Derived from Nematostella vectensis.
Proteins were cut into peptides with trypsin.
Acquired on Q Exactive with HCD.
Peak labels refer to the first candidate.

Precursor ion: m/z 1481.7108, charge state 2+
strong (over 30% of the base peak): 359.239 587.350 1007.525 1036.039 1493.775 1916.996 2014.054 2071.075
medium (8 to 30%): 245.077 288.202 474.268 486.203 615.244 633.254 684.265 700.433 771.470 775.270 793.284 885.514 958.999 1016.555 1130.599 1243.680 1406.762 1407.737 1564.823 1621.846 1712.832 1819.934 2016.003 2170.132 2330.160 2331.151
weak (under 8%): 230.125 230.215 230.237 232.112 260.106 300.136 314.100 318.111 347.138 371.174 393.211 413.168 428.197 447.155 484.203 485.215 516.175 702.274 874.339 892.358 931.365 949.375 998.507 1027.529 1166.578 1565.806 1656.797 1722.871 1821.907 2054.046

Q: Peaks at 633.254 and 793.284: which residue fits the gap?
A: Delta = 160.030; match: cysteine (C) with carbamidomethylation (residue mass 160.031).

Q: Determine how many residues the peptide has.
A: It contains 28 residues.

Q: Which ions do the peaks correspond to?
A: {"288.20": "y2", "359.24": "y3", "474.27": "y4", "587.35": "y5", "700.43": "y6", "771.47": "y7", "885.51": "y8", "1016.56": "y9", "1130.60": "y10", "1243.68": "y11", "1406.76": "y12", "1493.78": "y13", "1564.82": "y14", "1621.85": "y15", "1722.87": "y16", "1819.93": "y17", "1917.00": "y18", "959.00": "y18^2", "2014.05": "y19", "1007.53": "y19^2", "2071.08": "y20", "1036.04": "y20^2", "2170.13": "y21", "2330.16": "y22", "318.11": "b3", "447.16": "b4", "633.25": "b6", "793.28": "b7", "892.36": "b8", "949.38": "b9", "998.51": "y19-H2O^2", "2054.05": "y20-NH3", "1027.53": "y20-NH3^2", "516.18": "b5-H2O", "615.24": "b6-H2O", "775.27": "b7-H2O", "874.34": "b8-H2O", "931.37": "b9-H2O", "232.11": "internal VC[Carbamidomethyl]-CO", "245.08": "internal DE", "260.11": "internal VC[Carbamidomethyl]", "347.14": "internal SVC[Carbamidomethyl]", "393.21": "internal PPPT", "2331.15": "y22+i"}

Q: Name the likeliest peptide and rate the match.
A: MADESVC[Carbamidomethyl]VGPPPTGASYLNMNAILDAIR (firm)